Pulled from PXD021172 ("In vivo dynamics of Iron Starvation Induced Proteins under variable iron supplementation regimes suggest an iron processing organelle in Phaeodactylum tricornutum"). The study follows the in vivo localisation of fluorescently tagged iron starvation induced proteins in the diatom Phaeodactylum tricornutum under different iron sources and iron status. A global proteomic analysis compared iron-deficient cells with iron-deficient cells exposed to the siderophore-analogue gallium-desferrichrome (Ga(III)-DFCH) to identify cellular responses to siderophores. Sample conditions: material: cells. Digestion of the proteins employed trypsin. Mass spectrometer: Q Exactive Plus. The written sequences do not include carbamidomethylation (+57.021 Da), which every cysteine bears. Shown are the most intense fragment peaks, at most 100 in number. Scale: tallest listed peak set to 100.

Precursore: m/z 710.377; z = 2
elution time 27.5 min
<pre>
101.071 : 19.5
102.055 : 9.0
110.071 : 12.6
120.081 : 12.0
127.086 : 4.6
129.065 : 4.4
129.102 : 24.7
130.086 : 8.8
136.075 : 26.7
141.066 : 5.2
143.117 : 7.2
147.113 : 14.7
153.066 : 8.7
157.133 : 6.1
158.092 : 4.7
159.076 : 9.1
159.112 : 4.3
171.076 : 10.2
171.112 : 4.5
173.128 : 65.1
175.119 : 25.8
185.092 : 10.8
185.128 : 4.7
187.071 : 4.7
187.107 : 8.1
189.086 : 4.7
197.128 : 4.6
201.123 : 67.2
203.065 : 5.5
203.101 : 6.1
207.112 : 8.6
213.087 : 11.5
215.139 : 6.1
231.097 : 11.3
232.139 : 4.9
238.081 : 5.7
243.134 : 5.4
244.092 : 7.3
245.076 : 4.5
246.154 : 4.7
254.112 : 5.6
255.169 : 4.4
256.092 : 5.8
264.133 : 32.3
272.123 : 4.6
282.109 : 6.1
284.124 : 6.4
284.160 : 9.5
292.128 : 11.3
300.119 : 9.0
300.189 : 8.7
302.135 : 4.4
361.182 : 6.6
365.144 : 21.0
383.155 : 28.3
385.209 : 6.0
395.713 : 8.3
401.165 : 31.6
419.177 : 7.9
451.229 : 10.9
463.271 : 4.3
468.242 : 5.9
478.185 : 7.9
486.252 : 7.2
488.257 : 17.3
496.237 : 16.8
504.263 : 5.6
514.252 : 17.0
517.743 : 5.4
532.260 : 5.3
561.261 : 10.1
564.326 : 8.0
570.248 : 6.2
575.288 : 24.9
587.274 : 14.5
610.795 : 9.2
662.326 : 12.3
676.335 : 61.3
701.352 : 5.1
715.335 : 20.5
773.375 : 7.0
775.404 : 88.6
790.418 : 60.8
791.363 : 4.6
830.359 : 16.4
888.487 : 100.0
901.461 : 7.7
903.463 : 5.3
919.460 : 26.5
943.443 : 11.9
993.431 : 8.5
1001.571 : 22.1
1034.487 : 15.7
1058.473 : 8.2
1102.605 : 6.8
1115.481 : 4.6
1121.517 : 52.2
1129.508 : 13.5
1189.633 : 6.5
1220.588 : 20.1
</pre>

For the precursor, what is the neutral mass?
Neutral mass: 1418.739 Da; formula: (m/z − 1.00728) × 2.

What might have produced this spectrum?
{"ETSTIIVTSGGQAR": 0.99}

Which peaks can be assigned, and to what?
101.071  imm. Q
102.055  a1
158.092  y1-NH3
175.119  y1
203.101  a2
213.087  b2-H2O
231.097  b2
246.154  y2
300.119  b3-H2O
401.165  b4-H2O
419.177  b4
488.257  y5
504.263  a5
514.252  b5-H2O
532.260  b5
575.288  y6
676.335  y7
775.404  y8
888.487  y9
1001.571  y10

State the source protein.
Uncharacterized protein (PHATRDRAFT_48245, B7G6H1), residues 179 to 192.